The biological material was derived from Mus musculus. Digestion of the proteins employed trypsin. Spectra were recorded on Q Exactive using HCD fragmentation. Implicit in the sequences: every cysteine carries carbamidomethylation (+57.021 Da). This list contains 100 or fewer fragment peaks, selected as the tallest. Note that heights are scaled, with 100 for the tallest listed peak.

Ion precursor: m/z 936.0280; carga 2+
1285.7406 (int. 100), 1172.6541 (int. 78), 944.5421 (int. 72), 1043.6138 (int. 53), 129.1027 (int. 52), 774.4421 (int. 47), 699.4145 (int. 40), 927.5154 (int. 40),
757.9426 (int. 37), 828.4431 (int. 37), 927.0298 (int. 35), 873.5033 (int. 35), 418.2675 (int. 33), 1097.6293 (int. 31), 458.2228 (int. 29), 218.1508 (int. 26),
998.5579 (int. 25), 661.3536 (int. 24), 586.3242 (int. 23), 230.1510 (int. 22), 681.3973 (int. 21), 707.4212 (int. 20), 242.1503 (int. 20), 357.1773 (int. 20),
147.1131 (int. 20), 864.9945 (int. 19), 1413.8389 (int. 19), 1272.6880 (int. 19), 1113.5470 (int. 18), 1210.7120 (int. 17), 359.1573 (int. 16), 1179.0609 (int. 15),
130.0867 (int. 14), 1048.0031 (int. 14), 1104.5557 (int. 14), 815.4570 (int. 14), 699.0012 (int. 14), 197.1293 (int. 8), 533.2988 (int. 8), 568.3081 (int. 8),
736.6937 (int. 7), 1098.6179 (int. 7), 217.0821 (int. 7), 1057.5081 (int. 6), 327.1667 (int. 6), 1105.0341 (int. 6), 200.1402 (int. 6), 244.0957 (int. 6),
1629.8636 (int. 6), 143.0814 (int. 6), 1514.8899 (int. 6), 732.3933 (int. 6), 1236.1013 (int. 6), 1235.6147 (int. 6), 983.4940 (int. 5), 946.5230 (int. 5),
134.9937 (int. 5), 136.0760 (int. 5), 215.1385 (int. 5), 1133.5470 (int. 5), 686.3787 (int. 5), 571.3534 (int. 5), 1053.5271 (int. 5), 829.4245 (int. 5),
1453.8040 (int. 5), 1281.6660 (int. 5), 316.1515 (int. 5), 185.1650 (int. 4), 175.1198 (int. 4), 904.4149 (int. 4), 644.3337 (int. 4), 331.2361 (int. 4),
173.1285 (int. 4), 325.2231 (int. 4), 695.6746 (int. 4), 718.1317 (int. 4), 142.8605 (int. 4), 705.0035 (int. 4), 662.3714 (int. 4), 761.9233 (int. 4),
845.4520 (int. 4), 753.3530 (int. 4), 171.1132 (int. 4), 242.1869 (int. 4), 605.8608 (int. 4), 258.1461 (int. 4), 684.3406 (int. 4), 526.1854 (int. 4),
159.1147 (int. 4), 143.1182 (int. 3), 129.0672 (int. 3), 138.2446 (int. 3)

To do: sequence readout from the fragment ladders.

The precursor at m/z 936.0280, charge 2+, has a neutral mass of 1870.041 Da.

Reading from the C-terminal end, the y series starts at water plus a proton (19.018):
y1 147.1131: +128.0953 = K
y2 218.1508: +71.0377 = A
y3 331.2361: +113.0853 = L/I
y4 418.2675: +87.0314 = S
y5 533.2988: +115.0313 = D
y6 661.3536: +128.0548 = Q
y7 774.4421: +113.0885 = L/I
y8 873.5033: +99.0612 = V
y9 944.5421: +71.0388 = A
y10 1043.6138: +99.0717 = V
y11 1172.6541: +129.0403 = E
y12 1285.7406: +113.0865 = L/I
y13 1413.8389: +128.0983 = K
y14 1514.8899: +101.0510 = T
Intact peptide (MH+) less the final y ion: 356.16 = a gap of unknown composition

b ions: N-terminus first, starting mass one proton (1.007):
b2 143.0814: +142.0741 = maybe A + A
b3 242.1503: +99.0689 = V
b4 357.1773: +115.0270 = D
b5 458.2228: +101.0455 = T
b6 586.3242: +128.1014 = K
b7 699.4145: +113.0903 = L/I
b8 828.4431: +129.0286 = E
b9 927.5154: +99.0723 = V
b10 998.5579: +71.0425 = A
b11 1097.6293: +99.0714 = V
b12 1210.7120: +113.0827 = L/I
b14 1453.8040: +243.0920 = maybe D + Q, or E + N, or G + W; order not shown

Combined: <gap 142.0741>VDTKLEVAVLQDSLAK. These steps give only the mass of each gap. Read L as L or I.

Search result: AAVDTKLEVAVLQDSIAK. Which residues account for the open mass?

142.0741 = AA (calculated 142.074)
Whole peptide: calculated 1870.041 Da, measured 1870.041.

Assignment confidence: confident
Assignments: 1285.7406 is y12, 1172.6541 is y11, 944.5421 is y9, 1043.6138 is y10, 129.1027 is y1-H2O, 774.4421 is y7, 699.4145 is b7, 927.5154 is b9, 757.9426 is y14²⁺, 828.4431 is b8, 927.0298 is prec-H2O²⁺, 873.5033 is y8, 418.2675 is y4, 1097.6293 is b11, 458.2228 is b5, 218.1508 is y2, 998.5579 is b10, 661.3536 is y6, 586.3242 is b6, 230.1510 is int(TK), 681.3973 is b7-H2O, 707.4212 is y13²⁺, 242.1503 is b3, 357.1773 is b4, 147.1131 is y1, 864.9945 is y16²⁺, 1413.8389 is y13, 1210.7120 is b12, 130.0867 is y1-NH3, 815.4570 is y15²⁺, 533.2988 is y5, 568.3081 is b6-H2O, 217.0821 is int(DT), 200.1402 is y2-H2O, 244.0957 is int(QD), 143.0814 is b2, 1514.8899 is y14, 1453.8040 is b14, 316.1515 is int(VDT), 644.3337 is y6-NH3, 331.2361 is y3, 761.9233 is b15-H2O²⁺, 171.1132 is int(AV), 242.1869 is int(KL), 605.8608 is b12²⁺, 143.1182 is int(AV-CO)